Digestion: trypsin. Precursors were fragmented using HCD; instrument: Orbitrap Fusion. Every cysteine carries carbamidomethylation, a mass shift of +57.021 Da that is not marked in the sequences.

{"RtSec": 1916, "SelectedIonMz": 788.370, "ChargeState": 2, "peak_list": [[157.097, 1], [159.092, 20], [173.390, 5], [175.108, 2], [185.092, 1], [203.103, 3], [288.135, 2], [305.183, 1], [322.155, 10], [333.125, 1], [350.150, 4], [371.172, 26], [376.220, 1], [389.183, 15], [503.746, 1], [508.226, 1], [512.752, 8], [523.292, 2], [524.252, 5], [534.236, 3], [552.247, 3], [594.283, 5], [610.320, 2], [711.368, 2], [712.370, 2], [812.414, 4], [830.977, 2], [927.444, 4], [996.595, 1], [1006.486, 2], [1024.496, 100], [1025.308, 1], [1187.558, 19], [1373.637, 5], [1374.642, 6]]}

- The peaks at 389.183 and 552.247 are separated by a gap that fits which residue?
  Observed difference: 163.064. Matching residue: tyrosine (Y). Residue mass: 163.063.

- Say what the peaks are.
  y(10) at 1024.496 | b(3)-18 at 371.172 | imm(W) at 159.092 | y(11) at 1187.558 | b(3) at 389.183 | internal WY-28 at 322.155 | y(10)^2+ at 512.752 | y(12) isotope at 1374.642 | y(11)^2+ at 594.283 | y(12) at 1373.637 | a(4) at 524.252 | internal WY at 350.150 | y(9) at 927.444 | y(8) at 812.414 | b(4) at 552.247 | b(2) at 203.103 | b(4)-18 at 534.236 | a(2) at 175.108 | y(10)-18 at 1006.486 | y(6) at 610.320 | internal TW at 288.135 | y(7) at 711.368 | y(5) at 523.292 | b(2)-18 at 185.092 | y(4) at 376.220 | y(3) at 305.183 | y(10)-18^2+ at 503.746

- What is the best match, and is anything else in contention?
  TTWYPDTTSFASAK - near certain

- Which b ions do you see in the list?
  b2, b3 and b4.

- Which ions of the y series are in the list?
  y3, y4, y5, y6, y7, y8, y9, y10, y11 and y12.